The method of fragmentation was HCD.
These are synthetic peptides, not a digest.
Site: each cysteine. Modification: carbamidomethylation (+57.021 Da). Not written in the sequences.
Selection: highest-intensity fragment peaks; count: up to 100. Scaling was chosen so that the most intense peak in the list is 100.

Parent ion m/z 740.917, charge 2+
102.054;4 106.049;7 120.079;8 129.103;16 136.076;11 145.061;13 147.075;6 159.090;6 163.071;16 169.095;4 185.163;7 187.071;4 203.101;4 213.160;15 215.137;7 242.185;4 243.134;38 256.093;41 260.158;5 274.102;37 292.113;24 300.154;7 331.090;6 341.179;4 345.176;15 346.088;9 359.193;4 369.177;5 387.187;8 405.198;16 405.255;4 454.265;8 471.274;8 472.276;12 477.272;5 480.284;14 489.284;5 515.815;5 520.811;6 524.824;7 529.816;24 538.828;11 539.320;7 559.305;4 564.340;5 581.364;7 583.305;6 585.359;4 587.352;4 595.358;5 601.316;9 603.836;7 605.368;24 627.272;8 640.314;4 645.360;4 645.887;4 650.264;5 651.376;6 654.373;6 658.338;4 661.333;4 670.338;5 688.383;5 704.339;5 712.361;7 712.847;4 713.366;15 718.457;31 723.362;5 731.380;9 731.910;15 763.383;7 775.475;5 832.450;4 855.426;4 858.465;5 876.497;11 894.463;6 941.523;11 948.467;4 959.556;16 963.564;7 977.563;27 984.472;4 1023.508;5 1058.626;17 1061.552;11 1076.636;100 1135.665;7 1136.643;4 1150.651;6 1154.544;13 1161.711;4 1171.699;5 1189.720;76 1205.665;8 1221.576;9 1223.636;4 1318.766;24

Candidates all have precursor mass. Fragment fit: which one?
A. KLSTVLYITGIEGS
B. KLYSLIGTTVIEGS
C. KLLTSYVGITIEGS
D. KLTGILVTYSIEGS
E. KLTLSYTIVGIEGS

B, sequence KLYSLIGTTVIEGS. Matched b and y ion counts: 11 for A, 18 for B, 11 for C, 12 for D and 11 for E.

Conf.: high, 99%
Assignments:
imm E: 102.054
y1: 106.049
imm Y: 136.076
y2-18: 145.061
y2: 163.071
int VI-28: 185.163
int EG: 187.071
int TT: 203.101
int VI: 213.160
int IE-28: 215.137
b2: 242.185
int IE: 243.134
y3-18: 274.102
y3: 292.113
int IEG: 300.154
int GTTV: 359.193
y4-18: 387.187
y4: 405.198
b3: 405.255
int LYSL: 477.272
b9-18(2+): 480.284
b9(2+): 489.284
b10-18(2+): 529.816
b10(2+): 538.828
b5-18: 587.352
b11(2+): 595.358
b5: 605.368
b12-17(2+): 651.376
b13(2+): 688.383
b6: 718.457
p-18(2+): 731.910
y8: 763.383
b7: 775.475
y9-18: 858.465
b9-18: 959.556
b9: 977.563
b10-18: 1058.626
b10: 1076.636
b11-18: 1171.699
b11: 1189.720
b12: 1318.766